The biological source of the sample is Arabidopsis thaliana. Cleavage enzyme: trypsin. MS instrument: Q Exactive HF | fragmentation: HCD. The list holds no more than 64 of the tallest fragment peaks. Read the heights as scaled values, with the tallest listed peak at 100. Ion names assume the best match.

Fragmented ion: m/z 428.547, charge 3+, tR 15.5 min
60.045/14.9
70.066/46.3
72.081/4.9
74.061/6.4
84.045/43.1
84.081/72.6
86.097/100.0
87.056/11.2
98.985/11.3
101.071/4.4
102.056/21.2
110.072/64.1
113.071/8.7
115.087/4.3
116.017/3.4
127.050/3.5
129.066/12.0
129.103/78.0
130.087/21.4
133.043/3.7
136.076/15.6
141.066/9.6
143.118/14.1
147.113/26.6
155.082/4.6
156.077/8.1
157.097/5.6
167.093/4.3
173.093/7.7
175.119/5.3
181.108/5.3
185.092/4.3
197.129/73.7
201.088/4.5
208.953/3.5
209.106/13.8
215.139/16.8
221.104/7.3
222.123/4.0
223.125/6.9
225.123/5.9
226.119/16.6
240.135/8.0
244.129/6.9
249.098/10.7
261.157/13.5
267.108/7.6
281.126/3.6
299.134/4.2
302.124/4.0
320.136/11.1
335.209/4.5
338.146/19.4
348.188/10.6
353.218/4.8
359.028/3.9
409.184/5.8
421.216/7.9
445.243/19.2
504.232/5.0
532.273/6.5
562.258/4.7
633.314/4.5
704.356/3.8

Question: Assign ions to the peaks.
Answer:
ion	m/z
y1 +K	147.113
y1 2+	74.061
y2 +N	261.157
y3 +S	348.188
y4 +P	445.243
y4 2+	223.125
y5 +S	532.273
y6 +T	633.314
y7 +A	704.356
y8 2+ +H	421.216
y1-H2O	129.103
y1-NH3	130.087
y2-NH3	244.129
b2-H2O	225.123
b5-H2O	562.258
a1	102.056
a2	215.139
internal AT-H2O	155.082
internal SP-CO	157.097
internal AT	173.093
internal HA-CO	181.108
internal SP	185.092
internal AE	201.088
internal HA	209.106
internal EH-H2O	249.098
internal EH	267.108
internal PSN-H2O	281.126
internal PSN	299.134
internal AEH-H2O	320.136
internal AEH	338.146
internal AEHA	409.184
imm S	60.045
imm P	70.066
imm E-H2O	84.045
imm K-NH3	84.081
imm L/I	86.097
imm N	87.056
imm H	110.072

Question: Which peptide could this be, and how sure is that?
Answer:
* ELAEHATSPSNK	0.99

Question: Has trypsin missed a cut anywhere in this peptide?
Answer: No site was missed.

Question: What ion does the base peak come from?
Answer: At m/z 86.097: imm L/I, corresponding to the immonium ion of leucine or isoleucine.